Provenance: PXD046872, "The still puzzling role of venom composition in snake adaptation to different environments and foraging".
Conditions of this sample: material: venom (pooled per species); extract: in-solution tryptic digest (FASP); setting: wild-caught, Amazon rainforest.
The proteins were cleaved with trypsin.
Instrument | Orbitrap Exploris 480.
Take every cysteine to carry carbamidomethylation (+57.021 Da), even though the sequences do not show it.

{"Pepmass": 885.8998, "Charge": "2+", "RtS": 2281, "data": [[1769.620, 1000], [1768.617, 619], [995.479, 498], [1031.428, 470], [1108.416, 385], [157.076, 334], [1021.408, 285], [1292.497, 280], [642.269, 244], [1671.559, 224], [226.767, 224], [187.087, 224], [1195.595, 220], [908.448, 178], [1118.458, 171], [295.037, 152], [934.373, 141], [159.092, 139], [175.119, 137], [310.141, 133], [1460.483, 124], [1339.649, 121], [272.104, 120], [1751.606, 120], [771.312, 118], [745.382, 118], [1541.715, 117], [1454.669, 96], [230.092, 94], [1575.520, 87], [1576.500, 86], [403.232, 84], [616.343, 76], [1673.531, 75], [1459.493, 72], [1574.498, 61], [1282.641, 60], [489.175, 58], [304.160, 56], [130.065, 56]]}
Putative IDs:
#1 [Carbamyl]-WSDGSSLSYENVVER: medium, 80%
#2 [Carbamyl]-WSDGSSISYENVVER: very low, 10%
The sequence fits with Ile and with Leu.
Fragment annotation, assuming the first: 159.092: W immonium; 175.119: y1; 230.092: b1; 304.160: y2; 403.232: y3; 489.175: b4; 616.343: y5; 745.382: y6; 908.448: y7; 995.479: y8; 1195.595: y10; 1282.641: y11; 1339.649: y12; 1454.669: y13; 1541.715: y14